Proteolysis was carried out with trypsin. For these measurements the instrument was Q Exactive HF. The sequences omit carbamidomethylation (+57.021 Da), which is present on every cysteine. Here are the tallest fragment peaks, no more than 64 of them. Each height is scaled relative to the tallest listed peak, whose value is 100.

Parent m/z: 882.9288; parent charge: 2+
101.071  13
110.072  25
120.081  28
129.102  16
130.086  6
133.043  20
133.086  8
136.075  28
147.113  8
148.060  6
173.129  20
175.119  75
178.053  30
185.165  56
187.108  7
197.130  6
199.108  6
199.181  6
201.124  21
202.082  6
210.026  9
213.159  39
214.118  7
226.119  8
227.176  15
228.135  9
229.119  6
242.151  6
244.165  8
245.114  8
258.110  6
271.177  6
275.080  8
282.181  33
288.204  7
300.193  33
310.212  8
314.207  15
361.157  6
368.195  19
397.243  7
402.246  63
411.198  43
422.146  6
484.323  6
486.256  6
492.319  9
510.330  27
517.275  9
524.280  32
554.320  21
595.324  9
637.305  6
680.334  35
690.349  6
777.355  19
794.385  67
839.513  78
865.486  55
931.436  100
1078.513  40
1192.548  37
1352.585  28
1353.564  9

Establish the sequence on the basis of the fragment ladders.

The precursor sits at m/z 882.9288 with charge 2+, so the neutral mass is 1763.843 Da.

Beginning at water plus a proton (19.018), read the y ions from the C-terminus:
y1 175.119: +156.101 = R
y2 288.204: +113.085 = L/I
y3 402.246: +114.042 = N
y4 517.275: +115.029 = D
y5 680.334: +163.059 = Y
y6 794.385: +114.051 = N
y7 931.436: +137.051 = H
y8 1078.513: +147.077 = F
y9 1192.548: +114.035 = N
y10 1352.585: +160.037 = C(+57.02)
Intact peptide (MH+) less the final y ion: 412.27 = residues not identified by this step

The b ladder begins at 1.007 (a proton) and is read from the N-terminus:
b2 213.159: +212.152 = possibly L/I + V
b3 300.193: +87.034 = S

Between the cleavages of b 300.193 and y 1352.585, by the precursor mass: 113.08 = L/I

From these steps alone: [212.152 Da]SLCNFHNYDNLR. Mass does not tell L from I, so L stands for either.

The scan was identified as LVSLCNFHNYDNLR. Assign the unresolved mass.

212.152 = LV (calculated 212.152)
Total: 1763.841 Da calculated, 1763.843 Da from the precursor.

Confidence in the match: very high
Assigned peaks: Imm-H = 110.072 | Imm-F = 120.081 | Imm-C(cam) = 133.043 | Imm-Y = 136.075 | int. SL-CO = 173.129 | y1 = 175.119 | a2 = 185.165 | int. VS = 187.108 | int. SL = 201.124 | b2 = 213.159 | int. NL = 228.135 | y2-NH3 = 271.177 | int. CN = 275.080 | b3-H2O = 282.181 | y2 = 288.204 | b3 = 300.193 | int. SLC = 361.157 | y3 = 402.246 | y4 = 517.275 | y5 = 680.334 | y6-NH3 = 777.355 | y6 = 794.385 | y7 = 931.436 | y8 = 1078.513 | y9 = 1192.548 | y10 = 1352.585